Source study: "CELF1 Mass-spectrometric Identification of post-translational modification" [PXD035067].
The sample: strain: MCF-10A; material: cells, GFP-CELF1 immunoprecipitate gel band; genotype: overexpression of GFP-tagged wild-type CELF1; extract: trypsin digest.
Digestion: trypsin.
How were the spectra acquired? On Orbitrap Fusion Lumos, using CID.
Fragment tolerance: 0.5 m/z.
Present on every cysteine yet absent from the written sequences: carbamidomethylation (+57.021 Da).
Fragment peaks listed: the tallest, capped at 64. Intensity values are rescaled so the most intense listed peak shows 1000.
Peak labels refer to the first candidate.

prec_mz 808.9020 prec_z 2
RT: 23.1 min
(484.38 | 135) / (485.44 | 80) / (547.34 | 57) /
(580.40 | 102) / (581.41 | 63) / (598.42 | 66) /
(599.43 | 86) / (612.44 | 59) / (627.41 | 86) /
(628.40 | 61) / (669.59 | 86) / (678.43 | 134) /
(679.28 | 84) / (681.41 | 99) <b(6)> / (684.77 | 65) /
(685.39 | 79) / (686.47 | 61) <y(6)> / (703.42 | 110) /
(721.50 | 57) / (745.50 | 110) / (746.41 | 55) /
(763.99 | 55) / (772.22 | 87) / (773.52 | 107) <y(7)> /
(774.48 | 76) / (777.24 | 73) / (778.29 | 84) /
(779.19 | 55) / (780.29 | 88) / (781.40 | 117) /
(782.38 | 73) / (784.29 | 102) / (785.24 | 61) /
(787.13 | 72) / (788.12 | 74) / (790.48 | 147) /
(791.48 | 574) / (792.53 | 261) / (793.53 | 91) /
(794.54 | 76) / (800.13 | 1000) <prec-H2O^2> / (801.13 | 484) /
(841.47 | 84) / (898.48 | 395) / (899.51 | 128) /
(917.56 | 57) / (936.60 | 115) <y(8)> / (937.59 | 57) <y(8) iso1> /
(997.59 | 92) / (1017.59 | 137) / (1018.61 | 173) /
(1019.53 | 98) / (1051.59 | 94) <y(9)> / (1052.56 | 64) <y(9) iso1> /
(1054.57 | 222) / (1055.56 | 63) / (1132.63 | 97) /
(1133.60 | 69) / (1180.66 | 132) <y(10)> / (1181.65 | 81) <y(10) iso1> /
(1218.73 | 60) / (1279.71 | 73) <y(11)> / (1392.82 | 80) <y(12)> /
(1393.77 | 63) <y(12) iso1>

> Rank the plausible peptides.
HSLVEDYSQNVAVR, 99%